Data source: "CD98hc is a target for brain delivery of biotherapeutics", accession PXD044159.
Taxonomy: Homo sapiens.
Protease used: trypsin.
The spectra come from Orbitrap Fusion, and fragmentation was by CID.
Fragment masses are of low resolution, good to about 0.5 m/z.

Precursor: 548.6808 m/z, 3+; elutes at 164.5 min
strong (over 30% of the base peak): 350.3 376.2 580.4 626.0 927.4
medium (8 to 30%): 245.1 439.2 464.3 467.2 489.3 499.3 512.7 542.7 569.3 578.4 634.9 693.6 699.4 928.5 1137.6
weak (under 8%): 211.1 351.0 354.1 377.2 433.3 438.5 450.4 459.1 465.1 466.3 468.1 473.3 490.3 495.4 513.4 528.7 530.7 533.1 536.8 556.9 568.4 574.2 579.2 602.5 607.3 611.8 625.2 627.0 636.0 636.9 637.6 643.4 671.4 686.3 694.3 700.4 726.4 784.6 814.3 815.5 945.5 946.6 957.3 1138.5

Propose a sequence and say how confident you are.
#1 EELLPHLLPLLK[TMT6plex] [0.99]

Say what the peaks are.
m/z 245.1: y2++
m/z 350.3: y4++
m/z 354.1: b3-H2O+
m/z 376.2: y1+
m/z 377.2: y1+ isotope
m/z 464.3: b8-H2O++
m/z 467.2: b4-H2O+
m/z 468.1: b4-H2O+ isotope
m/z 473.3: b8++
m/z 489.3: y2+
m/z 490.3: y2+ isotope
m/z 512.7: b9-H2O++
m/z 542.7: precursor-H2O+++
m/z 569.3: b10-H2O++
m/z 578.4: b10++
m/z 580.4: y8++
m/z 602.5: y3+
m/z 626.0: b11-H2O++
m/z 634.9: b11++
m/z 636.9: y9++
m/z 693.6: y10++
m/z 699.4: y4+
m/z 700.4: y4+ isotope
m/z 814.3: b7-H2O+
m/z 815.5: b7-H2O+ isotope
m/z 927.4: b8-H2O+
m/z 928.5: b8-H2O+ isotope
m/z 945.5: b8+
m/z 946.6: b8+ isotope
m/z 1137.6: b10-H2O+
m/z 1138.5: b10-H2O+ isotope

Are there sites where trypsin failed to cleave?
Zero missed sites.